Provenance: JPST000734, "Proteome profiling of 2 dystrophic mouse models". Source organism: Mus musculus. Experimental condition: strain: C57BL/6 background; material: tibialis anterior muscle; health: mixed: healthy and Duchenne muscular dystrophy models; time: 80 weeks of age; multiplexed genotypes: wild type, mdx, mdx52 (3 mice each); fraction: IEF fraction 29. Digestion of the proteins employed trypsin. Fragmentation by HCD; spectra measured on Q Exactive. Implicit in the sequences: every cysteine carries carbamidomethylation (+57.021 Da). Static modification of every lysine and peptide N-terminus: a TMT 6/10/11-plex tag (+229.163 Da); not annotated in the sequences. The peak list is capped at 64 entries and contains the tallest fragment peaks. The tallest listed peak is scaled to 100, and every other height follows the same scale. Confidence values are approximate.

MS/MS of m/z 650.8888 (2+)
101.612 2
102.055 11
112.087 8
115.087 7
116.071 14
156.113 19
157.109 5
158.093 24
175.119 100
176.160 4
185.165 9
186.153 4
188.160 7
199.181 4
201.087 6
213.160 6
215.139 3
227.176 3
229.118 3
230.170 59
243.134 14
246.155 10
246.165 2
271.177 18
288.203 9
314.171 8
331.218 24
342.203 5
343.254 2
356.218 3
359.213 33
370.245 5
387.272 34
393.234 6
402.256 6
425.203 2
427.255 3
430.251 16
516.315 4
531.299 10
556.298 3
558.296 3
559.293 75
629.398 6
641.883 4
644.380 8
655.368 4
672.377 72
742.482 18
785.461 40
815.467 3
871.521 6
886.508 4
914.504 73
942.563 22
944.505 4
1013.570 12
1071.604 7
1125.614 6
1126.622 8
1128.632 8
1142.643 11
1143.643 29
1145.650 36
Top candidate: EAEILEVLR (very high)
Molecular formula: C55[13C]4H102N13[15N]O18
Monoisotopic mass: 1299.7601 Da
Mass error: +2.3 ppm
Bond coverage: 8 of 8
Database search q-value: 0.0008
From protein: Oxygen-dependent coproporphyrinogen-III oxidase, mitochondrial (Cpox, P36552)
Organism: Mus musculus
Neutral mass: 1299.763 Da
Stretches of unproven order: none
Ions assigned:
101.612 2 ?
102.055 11 imm(E)
112.087 8 imm(R-17)
115.087 7 ?
116.071 14 ?
156.113 19 ?
157.109 5 y1-18
158.093 24 y1-17
175.119 100 y1
176.160 4 ?
185.165 9 internal VL-28
186.153 4 ?
188.160 7 ?
199.181 4 internal IL-28
201.087 6 internal AE
213.160 6 internal VL
215.139 3 internal EI-28
227.176 3 internal IL
229.118 3 internal EV
230.170 59 intact tag
243.134 14 internal EI
246.155 10 ?
246.165 2 ?
271.177 18 y2-17
288.203 9 y2
314.171 8 internal AEI
331.218 24 a1
342.203 5 internal LEV
343.254 2 ?
356.218 3 internal EIL
359.213 33 b1
370.245 5 y3-17
387.272 34 y3
393.234 6 ?
402.256 6 a2
425.203 2 ?
427.255 3 internal AEIL
430.251 16 b2
516.315 4 y4
531.299 10 a3
556.298 3 ?
558.296 3 ?
559.293 75 b3
629.398 6 y5
641.883 4 precursor-18^2+
644.380 8 a4
655.368 4 ?
672.377 72 b4
742.482 18 y6
785.461 40 b5
815.467 3 ?
871.521 6 y7
886.508 4 a6
914.504 73 b6
942.563 22 y8
944.505 4 ?
1013.570 12 b7
1071.604 7 ?
1125.614 6 ?
1126.622 8 ?
1128.632 8 ?
1142.643 11 ?
1143.643 29 ?
1145.650 36 ?